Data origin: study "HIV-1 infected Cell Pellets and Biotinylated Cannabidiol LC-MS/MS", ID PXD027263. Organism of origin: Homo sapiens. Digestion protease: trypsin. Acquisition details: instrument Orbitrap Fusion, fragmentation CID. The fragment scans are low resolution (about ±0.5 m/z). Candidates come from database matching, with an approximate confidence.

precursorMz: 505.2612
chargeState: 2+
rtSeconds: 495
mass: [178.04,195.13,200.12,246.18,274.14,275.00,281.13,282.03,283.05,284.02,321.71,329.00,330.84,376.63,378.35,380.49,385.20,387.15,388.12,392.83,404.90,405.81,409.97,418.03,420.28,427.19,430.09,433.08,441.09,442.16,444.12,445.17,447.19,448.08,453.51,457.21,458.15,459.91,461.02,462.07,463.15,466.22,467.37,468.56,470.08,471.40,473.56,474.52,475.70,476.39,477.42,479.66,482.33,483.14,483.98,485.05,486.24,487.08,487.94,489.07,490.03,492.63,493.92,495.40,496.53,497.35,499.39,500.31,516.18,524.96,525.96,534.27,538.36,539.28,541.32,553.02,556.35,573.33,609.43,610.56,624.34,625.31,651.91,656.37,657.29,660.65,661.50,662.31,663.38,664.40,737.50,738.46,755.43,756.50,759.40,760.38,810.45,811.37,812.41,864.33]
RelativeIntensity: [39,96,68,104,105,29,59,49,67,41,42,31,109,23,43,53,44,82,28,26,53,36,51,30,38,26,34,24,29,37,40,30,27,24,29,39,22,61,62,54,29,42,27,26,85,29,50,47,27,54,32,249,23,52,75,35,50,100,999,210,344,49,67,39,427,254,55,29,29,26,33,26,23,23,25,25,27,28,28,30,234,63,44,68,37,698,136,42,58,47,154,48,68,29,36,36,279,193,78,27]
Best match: GAAMYELVR
Probability: 85%
Alternatives: another sequence or form [15%]
Molecular formula: C44H72N12O13S
Calculated mass: 1008.5063 Da
Bonds covered: 3 of 8
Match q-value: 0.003
Measured neutral mass: 1008.508 Da
Specificity: one end was not made by the enzyme
Residues the ladder does not order: G1-A3, M4-E6, V8-R9
Identified fragments: y2 (274.14); y3 (387.15); y6 (810.45); b3 (200.12); precursor-H2O²⁺ (496.53); y3 iso1 (388.12)